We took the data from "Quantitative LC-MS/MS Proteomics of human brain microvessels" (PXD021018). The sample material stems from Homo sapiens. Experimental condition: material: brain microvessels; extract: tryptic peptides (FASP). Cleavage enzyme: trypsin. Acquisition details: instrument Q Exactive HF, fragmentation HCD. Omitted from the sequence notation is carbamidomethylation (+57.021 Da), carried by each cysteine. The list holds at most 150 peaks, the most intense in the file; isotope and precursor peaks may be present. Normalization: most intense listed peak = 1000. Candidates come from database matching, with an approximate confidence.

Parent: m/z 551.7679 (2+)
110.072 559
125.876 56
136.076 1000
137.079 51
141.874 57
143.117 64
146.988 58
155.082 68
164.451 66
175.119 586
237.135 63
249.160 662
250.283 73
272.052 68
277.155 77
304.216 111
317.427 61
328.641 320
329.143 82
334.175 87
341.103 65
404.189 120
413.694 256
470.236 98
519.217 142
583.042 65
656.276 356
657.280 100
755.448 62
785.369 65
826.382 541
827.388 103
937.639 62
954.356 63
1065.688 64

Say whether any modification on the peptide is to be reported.
None.

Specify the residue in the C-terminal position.
Arginine, symbol R.

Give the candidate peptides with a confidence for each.
1. YLGLHDNDR	99%

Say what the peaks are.
y1 +R at 175.12, y3 +ND at 404.19, y4 +D at 519.22, y5 +H at 656.28, y5++ at 328.64, y7 +GL at 826.38, y7++ at 413.69, y8++ +L at 470.24, b2 +YL at 277.16, b3 +G at 334.18, a2 at 249.16, imm. H at 110.07, imm. Y at 136.08, imm. Y M+1 at 137.08, y5++ M+1 at 329.14, y5 M+1 at 657.28, y7 M+1 at 827.39